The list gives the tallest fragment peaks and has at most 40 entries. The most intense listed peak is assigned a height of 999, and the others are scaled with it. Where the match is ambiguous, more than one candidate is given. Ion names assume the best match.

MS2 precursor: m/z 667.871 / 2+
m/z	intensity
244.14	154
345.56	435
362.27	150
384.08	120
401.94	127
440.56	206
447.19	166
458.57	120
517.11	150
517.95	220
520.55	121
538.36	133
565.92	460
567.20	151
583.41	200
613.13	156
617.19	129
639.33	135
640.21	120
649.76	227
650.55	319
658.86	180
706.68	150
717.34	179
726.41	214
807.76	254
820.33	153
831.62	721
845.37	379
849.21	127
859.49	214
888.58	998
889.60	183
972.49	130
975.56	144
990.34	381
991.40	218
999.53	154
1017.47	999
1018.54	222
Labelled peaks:
y2 +PK: 244.14
y7: 831.62
y8 +G: 888.58
y9 +E: 1017.47
y10 2+ +I: 565.92
b4: 447.19
b9: 990.34
y6-NH3: 717.34
y9-H2O: 999.53
b6-H2O: 583.41
b8-H2O: 859.49
b9-H2O: 972.49
parent-H2O 2+: 658.86
y8 isotope: 889.60
b9 isotope: 991.40
y9 isotope: 1018.54
Top hit: FGIEGPIYLTPK [99%]
Mods: none
Molecular formula: C65H99N13O17
Theoretical neutral mass: 1333.7282 Da
Matched intensity: 56%
Bond coverage: 6 of 11
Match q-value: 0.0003
Observed mass: 1333.727 Da
Order not shown by the fragments: F1-G2, P6-L9, P11-K12

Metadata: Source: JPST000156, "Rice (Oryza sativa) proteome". This sample is of Oryza sativa origin. Experimental condition: material: undifferentiated cultured cells; extract: tryptic digest. The proteins underwent trypsin digestion. Source instrument: LTQ Orbitrap. Fragments were measured at unit resolution, so match them within 0.5 m/z.